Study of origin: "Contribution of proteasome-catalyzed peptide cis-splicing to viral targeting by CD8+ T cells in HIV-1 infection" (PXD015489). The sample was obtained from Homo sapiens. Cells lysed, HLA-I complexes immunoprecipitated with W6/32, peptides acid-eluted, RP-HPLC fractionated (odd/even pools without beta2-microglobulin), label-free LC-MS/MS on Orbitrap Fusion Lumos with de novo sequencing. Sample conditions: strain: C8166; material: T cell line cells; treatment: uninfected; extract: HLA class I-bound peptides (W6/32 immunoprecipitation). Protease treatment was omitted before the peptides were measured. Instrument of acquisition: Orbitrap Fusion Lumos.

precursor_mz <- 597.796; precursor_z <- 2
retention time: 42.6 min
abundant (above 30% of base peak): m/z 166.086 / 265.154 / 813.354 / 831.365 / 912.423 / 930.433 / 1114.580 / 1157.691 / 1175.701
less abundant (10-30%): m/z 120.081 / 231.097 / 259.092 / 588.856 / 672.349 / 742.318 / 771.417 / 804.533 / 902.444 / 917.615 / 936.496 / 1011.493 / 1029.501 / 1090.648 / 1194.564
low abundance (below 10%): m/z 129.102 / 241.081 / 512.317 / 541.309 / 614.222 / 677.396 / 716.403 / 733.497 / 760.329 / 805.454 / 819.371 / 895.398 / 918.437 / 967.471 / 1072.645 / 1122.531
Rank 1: EEMQNKAVVF [secure, 99%]
Mods: none
Molecular formula: C52H83N13O17S
Intensity explained: 57%
Backbone bonds with an ion: 7 of 9
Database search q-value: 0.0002
Taxon: Homo sapiens
Neutral mass: 1193.577 Da
Stretches of unproven order: N5-K6
Annotation:
- 120.081: imm(F)
- 166.086: y1+
- 231.097: a2+
- 241.081: b2-H2O+
- 259.092: b2+
- 265.154: y2+
- 614.222: b5-H2O+
- 677.396: y6+
- 742.318: b6-H2O+
- 760.329: b6+
- 805.454: y7+
- 813.354: b7-H2O+
- 831.365: b7+
- 902.444: a8+
- 912.423: b8-H2O+
- 930.433: b8+
- 936.496: y8+
- 1011.493: b9-H2O+
- 1029.501: b9+